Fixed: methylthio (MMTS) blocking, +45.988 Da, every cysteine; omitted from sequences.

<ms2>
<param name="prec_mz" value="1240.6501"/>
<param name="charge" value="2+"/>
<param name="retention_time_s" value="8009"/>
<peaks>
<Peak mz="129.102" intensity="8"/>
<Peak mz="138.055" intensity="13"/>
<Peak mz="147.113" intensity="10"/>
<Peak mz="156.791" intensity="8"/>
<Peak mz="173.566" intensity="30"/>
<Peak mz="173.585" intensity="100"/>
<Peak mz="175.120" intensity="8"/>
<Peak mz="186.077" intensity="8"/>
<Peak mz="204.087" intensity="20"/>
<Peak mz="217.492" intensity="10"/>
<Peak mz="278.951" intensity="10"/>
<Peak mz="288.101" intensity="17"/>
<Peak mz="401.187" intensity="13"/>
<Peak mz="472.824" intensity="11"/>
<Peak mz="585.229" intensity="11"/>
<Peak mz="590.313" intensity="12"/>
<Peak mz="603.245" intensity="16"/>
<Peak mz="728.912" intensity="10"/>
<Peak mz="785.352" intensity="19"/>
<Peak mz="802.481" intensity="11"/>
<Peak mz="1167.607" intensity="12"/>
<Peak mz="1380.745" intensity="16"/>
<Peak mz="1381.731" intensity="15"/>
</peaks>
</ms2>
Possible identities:
1. (+42.01)-MNLDSLSLALSQISYLVDNLTK	0.90
PTMs: acetylation on the N-terminus
Calculated monoisotopic mass: 2479.2880 Da
Mass error: -0.9 ppm
Intensity explained: 34%
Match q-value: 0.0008
Protein match: CCR4-NOT transcription complex subunit 1 (Cnot1, Q6ZQ08)
Taxon: Mus musculus
Neutral mass: 2479.286 Da
Residues whose order the peaks leave open: M1-N2, D4-S5, L6-L10, S11-Y15, L16-V17, D18-T21
What each peak is: 129.102 (y1-H2O), 147.113 (y1), 288.101 (b2), 401.187 (b3), 585.229 (b5-H2O), 590.313 (y5), 603.245 (b5), 785.352 (b7-H2O), 802.481 (y7), 1380.745 (y12)

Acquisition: Organism: Mus musculus. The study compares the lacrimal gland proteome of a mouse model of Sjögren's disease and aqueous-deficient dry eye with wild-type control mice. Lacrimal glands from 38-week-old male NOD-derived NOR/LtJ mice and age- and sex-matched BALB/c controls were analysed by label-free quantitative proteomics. Sample conditions: material: lacrimal gland; strain: NOR/LtJ (NOD-derived); health: Sjögren's disease model (dry eye); time: 38 weeks of age; extract: urea lysate, S-Trap tryptic digest. The digestion used trypsin. Measured on Orbitrap Fusion ETD (HCD).